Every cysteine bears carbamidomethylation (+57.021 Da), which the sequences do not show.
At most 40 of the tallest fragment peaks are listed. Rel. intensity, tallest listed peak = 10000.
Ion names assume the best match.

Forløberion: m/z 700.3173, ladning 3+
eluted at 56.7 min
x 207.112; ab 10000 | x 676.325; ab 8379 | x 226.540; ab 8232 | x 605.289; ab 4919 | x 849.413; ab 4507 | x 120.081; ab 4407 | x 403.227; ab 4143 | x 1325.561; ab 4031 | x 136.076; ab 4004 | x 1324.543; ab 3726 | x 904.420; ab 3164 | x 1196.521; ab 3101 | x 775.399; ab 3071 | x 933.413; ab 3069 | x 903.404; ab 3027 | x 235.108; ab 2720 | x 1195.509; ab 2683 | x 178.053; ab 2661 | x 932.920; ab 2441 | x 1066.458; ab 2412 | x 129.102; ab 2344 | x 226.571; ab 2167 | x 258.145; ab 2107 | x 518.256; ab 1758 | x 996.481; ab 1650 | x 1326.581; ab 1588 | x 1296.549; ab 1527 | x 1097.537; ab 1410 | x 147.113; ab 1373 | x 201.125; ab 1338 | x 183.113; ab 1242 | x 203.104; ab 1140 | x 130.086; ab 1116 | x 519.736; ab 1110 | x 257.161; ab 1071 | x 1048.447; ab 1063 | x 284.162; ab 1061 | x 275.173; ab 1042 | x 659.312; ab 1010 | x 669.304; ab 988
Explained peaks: y1 +K 147.113, y2 +Q 275.173, y4 +GA 403.227, y5 +D 518.256, y6 +S 605.289, y7 +A 676.325, y8 +V 775.399, y9 +E 904.420, y11 +YE 1196.521, y16^2+ 932.920, b2 +SF 235.108, b7 903.404, b8 +Y 1066.458, b9 +E 1195.509, b10 +E 1324.543, y1-H2O 129.102, y1-NH3 130.086, y2-H2O 257.161, y2-NH3 258.145, y7-NH3 659.312, b8-H2O 1048.447, a2 207.112, a10 1296.549, Imm-F 120.081, Imm-Y 136.076
Rank 1: SFFSRYDYEEVASDGAQK
Posterior probability: 99%
Other contenders: nothing close
Chemical formula: C93H131N23O33; Theoretical neutral mass: 2097.9280 Da; Mass error: +1.0 ppm; Cleavages seen: 11 of 17; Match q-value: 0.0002

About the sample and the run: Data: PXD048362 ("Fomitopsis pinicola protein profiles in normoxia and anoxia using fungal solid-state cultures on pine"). The sample under study is from Fomitopsis pinicola. The digest was prepared with trypsin. Note that the instrument was Orbitrap Exploris 480.